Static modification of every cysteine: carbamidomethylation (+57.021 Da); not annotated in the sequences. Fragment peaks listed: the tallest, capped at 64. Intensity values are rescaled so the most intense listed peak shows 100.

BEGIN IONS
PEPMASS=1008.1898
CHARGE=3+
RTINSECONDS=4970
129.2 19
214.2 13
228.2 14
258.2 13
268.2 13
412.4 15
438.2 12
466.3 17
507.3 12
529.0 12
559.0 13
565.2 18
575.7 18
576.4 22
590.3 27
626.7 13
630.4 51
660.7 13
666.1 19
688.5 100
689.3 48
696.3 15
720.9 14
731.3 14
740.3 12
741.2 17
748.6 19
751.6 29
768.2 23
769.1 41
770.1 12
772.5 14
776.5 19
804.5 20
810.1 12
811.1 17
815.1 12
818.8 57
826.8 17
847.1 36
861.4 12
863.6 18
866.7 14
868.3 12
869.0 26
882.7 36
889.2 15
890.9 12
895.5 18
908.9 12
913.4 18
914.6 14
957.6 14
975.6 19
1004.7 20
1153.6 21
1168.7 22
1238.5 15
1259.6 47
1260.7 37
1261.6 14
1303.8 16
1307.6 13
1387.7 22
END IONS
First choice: RAAFELPPN(deam)GVVNLGVGAPEGISSVANEEK (95%)
Calculated monoisotopic mass: 3021.5407 Da
Observed mass: 3021.548 Da
Assigned peaks:
| m/z | ion |
|---|---|
| 688.5 | b6 |
| 818.8 | b16(2+) |
| 630.4 | y12(2+) |
| 1259.6 | y12 |
| 769.1 | b15(2+) |
| 1260.7 | y12 isotope |
| 882.7 | b18(2+) or b8 |
| 847.1 | b17(2+) |
| 590.3 | y5 |
| 1387.7 | y14 |
| 1153.6 | b11 |
| 1004.7 | y21-H2O(2+) |
| 129.2 | a1 or y1-H2O |
| 776.5 | y7 |
| 666.1 | y13(2+) |
| 863.6 | y8 |
| 772.5 | y16(2+) |
| 228.2 | b2 |
| 258.2 | y2-H2O |

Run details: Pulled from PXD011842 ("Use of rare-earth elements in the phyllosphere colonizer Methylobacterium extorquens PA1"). Material from Methylorubrum extorquens PA1 was analysed. Experimental condition: strain: PA1; material: bacterial cells. Digestion was done with trypsin. Measured on Orbitrap Fusion (HCD). Fragments were measured at unit resolution, so match them within 0.5 m/z.